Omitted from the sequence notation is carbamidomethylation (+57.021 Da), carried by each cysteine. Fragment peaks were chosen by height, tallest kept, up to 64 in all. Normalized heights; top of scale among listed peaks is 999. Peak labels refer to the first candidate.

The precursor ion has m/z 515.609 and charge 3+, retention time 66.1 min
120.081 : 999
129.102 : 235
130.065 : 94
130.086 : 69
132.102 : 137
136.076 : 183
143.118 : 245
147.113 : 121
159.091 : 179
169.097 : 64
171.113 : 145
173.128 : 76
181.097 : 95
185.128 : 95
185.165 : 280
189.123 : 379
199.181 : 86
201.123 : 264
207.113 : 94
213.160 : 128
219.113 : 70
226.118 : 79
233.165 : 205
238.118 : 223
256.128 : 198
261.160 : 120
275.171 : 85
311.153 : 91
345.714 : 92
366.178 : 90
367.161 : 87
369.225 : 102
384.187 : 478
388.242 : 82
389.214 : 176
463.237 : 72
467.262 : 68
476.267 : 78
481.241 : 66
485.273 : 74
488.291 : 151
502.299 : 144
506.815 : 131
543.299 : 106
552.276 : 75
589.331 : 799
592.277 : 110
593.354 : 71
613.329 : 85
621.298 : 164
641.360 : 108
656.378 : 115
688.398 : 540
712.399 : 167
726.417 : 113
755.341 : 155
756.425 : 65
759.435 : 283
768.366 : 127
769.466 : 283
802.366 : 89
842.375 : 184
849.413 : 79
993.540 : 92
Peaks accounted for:
  147.11 y1 +K
  275.17 y3 +GA
  389.21 y4 +N
  502.30 y5 +L
  589.33 y6 +S
  688.40 y7 +V
  759.44 y8 +A
  993.54 y10 +SF
  256.13 b2 +(+42.01)-VN
  384.19 b3 +Q
  481.24 b4 +P
  552.28 b5 +A
  129.10 y1-H2O
  130.09 y1-NH3
  201.12 y2-NH3
  485.27 y5-NH3
  238.12 b2-H2O
  366.18 b3-H2O
  367.16 b3-NH3
  621.30 b6-H2O
  768.37 b7-H2O
  143.12 AV-CO internal
  169.10 PA internal
  171.11 AV internal
  219.11 FA internal
  226.12 QP internal
  120.08 Imm-F
Top hit: (+42.01)-VNQPASFAVSLNGAK
Match probability: 99%
Competing matches: none
PTMs: acetylation on the N-terminus
Monoisotopic mass: 1543.7995 Da
Explained intensity: 56%

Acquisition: Derived from Homo sapiens. Conditions of this sample: strain: A549; material: cells; treatment: TNF-alpha; extract: FLAG-TNF receptor complex pull-down, in-gel digestion; method: SILAC labelling; fraction: 1. Digestion: trypsin. The data were collected using HCD fragmentation.